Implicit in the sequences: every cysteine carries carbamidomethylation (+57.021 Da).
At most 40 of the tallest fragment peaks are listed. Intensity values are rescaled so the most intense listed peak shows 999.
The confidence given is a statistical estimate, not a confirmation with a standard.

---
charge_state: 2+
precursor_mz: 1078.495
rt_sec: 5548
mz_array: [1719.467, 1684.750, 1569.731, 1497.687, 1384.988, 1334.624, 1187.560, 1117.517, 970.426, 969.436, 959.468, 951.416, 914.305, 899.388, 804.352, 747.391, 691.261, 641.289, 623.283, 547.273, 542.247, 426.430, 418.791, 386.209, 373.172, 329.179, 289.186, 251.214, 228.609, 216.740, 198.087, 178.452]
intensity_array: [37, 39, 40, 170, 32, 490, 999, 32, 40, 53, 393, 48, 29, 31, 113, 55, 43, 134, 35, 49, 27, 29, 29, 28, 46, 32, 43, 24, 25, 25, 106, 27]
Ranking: {"GSALGSDAYFPMPDTVEEAAK": 0.90}
Modifications: none
Monoisotopic mass: 2154.9780 Da
Share of listed intensity explained: 84%
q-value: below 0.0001
Protein: Bifunctional purine biosynthesis protein PurH (purH, P12048)
Location: 453-473
Protein's organism: Bacillus subtilis
Precursor neutral mass: 2154.975 Da
Order not shown by the fragments: G1-L4, S6-A8, P11-M12, P13-D14, T15-V16, A19-K21
Fragment ions: 289.186 is y3; 547.273 is y5; 747.391 is y7; 959.468 is y9; 1187.560 is y11; 1334.624 is y12; 1497.687 is y13; 329.179 is b4; 386.209 is b5; 969.436 is b10; 198.087 is b3-18; 641.289 is b8-18; 804.352 is b9-18; 951.416 is b10-18; 373.172 is int. LGSD; 542.247 is int. PDTVE

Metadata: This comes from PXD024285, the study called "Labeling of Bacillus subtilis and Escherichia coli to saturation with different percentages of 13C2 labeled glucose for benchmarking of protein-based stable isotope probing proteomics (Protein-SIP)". Organisms in this study: Escherichia coli and Bacillus subtilis subsp. subtilis 6051-HGW. Sample conditions: strain: ATCC 6051; material: cells; medium: Bacillus minimal medium with glucose; treatment: glucose-2-13C labeling; dose: 0% 13C2 glucose (natural abundance). Proteins were proteolysed with trypsin. Peptides were fragmented with HCD and the spectra were recorded on Q Exactive Plus.